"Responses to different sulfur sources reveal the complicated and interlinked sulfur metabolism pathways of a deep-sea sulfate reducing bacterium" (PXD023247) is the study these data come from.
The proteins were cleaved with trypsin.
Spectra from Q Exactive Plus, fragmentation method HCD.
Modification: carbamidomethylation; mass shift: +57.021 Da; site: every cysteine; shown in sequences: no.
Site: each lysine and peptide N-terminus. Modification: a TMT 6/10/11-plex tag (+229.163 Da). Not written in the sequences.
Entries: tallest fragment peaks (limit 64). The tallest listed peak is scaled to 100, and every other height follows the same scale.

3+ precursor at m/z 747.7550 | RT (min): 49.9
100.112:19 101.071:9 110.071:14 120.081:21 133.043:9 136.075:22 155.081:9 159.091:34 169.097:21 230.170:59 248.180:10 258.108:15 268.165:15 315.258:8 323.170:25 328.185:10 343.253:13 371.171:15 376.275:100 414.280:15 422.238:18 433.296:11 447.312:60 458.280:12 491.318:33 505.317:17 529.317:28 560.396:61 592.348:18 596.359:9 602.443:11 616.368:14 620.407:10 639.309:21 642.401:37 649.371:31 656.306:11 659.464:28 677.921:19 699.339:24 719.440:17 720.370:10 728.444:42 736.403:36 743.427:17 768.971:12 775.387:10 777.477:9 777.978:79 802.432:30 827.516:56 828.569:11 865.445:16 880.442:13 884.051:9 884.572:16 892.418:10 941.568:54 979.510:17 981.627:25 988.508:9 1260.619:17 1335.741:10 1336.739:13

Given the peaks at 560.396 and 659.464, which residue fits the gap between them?
The residue matching the gap of 99.068 is valine (V), residue mass 99.068.

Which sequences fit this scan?
DAIICWGTNPGPAVIAK
Estimated confidence: 98%

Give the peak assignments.
133.043: imm C(cam)
159.091: imm W
230.170: intact tag
268.165: int(PAV)
323.170: int(PGPA)
376.275: y(1)+
414.280: y(6)++
422.238: int(PGPAV)
447.312: y(2)+
491.318: y(8)++
529.317: b(3)+
560.396: y(3)+
642.401: b(4)+
659.464: y(4)+
802.432: b(5)+
884.572: y(7)+
981.627: y(8)+
988.508: b(6)+
1260.619: b(9)+

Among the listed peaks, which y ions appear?
y1, y2, y3, y4, y6, y7 and y8.

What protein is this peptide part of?
ABC transporter substrate-binding protein (E8L03_09810, A0ABX6NF42), residues 222 to 238 (shared; other genes: 3).

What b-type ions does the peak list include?
b3, b4, b5, b6 and b9.

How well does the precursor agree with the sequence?
Taking 747.7537 as the calculated m/z, the error equals +1.7 ppm.